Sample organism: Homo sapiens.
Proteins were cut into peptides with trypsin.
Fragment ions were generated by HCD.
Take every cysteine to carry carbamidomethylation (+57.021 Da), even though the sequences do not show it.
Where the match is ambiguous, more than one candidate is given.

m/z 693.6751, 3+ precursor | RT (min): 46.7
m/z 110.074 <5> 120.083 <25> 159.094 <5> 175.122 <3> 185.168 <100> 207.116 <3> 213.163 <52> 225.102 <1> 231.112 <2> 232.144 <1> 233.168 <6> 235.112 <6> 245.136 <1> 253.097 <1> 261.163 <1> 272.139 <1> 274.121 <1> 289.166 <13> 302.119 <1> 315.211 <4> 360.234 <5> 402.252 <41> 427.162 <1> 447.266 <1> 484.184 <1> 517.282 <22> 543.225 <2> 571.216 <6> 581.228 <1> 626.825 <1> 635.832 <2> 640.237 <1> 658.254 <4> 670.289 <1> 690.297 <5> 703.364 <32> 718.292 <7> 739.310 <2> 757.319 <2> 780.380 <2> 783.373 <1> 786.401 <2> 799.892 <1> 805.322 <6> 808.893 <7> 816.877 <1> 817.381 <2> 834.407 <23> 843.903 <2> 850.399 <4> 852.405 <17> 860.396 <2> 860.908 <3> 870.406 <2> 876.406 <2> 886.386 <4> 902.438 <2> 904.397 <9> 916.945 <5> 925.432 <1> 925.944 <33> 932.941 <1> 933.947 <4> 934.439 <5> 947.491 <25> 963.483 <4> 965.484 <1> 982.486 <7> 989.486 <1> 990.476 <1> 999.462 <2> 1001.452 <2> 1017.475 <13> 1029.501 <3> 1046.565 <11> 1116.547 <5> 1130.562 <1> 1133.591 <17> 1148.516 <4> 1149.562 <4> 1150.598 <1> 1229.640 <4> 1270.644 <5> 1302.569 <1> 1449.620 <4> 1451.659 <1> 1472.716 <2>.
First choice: VLFSGSSDHSVIM(ox)WDIGGR
Reliability: confident
Lower-ranked matches: none close
Precursor mass error: +6.9 ppm
Matched intensity: 59%
Backbone bonds with an ion: 13 of 18
Source protein: WD repeat and FYVE domain-containing protein 2 (WDFY2, Q96P53)
Residues: 213-231
Organism: Homo sapiens
Neutral mass: 2078.003 Da
Order not shown by the fragments: G5-S10
What each peak is:
H immonium: 110.074
F immonium: 120.083
W immonium: 159.094
y1: 175.122
a2: 185.168
internal FS-CO: 207.116
b2: 213.163
internal HS: 225.102
y2: 232.144
internal LF-CO: 233.168
internal FS: 235.112
internal DH: 253.097
internal LF: 261.163
y3-NH3: 272.139
internal WD-CO: 274.121
y3: 289.166
internal WD: 302.119
b3: 360.234
y4: 402.252
internal SSDH: 427.162
b4: 447.266
y5: 517.282
y6: 703.364
y7-CH4SO: 786.401
y15^2: 816.877
y15^2 iso1: 817.381
y7: 850.399
y16^2: 860.396
y17-NH3^2: 925.432
y17^2: 933.947
y8: 963.483
a10: 989.486
y18^2: 990.476
b10-H2O: 999.462
b10: 1017.475
b11: 1116.547
b12: 1229.640